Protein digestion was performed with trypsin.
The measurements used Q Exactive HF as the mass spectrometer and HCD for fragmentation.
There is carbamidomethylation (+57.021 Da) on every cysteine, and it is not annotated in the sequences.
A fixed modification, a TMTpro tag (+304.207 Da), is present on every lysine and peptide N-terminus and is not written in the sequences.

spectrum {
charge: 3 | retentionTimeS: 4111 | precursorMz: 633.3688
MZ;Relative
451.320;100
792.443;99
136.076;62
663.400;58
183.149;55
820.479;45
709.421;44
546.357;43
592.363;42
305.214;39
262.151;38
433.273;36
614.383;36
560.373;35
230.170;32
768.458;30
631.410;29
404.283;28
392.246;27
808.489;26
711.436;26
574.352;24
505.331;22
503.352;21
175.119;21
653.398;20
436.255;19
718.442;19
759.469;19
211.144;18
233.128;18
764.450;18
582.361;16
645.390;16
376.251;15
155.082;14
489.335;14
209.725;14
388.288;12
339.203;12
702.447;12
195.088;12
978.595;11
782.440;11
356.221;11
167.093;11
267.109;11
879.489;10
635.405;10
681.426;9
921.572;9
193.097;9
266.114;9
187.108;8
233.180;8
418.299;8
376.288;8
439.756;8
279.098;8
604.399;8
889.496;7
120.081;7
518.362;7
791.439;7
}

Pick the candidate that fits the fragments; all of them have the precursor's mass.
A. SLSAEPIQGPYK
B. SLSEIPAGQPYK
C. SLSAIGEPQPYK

Candidate A. Matched b and y ion counts: 11 for A, 7 for B and 8 for C.

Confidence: firm, 99%
Fragment assignments: 136.08 [Y immonium], 305.21 [intact tag], 339.20 [internal-PIQ], 356.22 [y3^2], 392.25 [b1], 451.32 [y1], 505.33 [b2], 574.35 [b3-18], 592.36 [b3], 614.38 [y2], 635.41 [a4], 645.39 [b4-18], 663.40 [b4], 711.44 [y3], 764.45 [a5], 768.46 [y4], 792.44 [b5], 879.49 [y5-17], 889.50 [b6]